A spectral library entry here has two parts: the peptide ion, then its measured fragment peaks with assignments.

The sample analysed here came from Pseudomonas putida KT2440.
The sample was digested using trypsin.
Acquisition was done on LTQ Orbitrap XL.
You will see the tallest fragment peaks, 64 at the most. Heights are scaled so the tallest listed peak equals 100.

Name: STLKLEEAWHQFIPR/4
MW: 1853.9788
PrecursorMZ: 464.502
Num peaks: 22
129.102 100
143.081 25
159.091 9 imm. W
161.092 18 a2
175.119 26 y1
187.144 17 internal TL-28
189.086 11 b2
197.129 19 internal TL-18
215.138 2 internal TL
242.186 10 internal LK
272.171 42 y2
361.026 16
361.196 10
399.225 23 y6^2
431.085 15
518.606 10 y12^3
532.320 27 y4
647.822 3 y10-18^2
656.829 7 y10^2
660.381 40 y5
713.364 37 y11^2
797.444 17 y6
Confidence: secure, 99%

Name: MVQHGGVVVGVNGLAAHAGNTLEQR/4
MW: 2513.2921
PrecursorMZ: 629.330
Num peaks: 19
303.177 19 y2
390.712 5
513.261 20 y9^2
584.295 19 y11^2
610.277 5 b6
669.349 39 y13^2
708.826 19
709.342 100 b7
726.370 74 y14^2
795.907 11 y16-17^2
804.418 62 y16^2
808.410 84 b8
817.418 35 y7
853.942 10 y17^2
888.455 52 y8
964.500 38 b10
1025.504 31 y9
1096.558 11 y10
1167.588 12 y11
Confidence: secure, 99%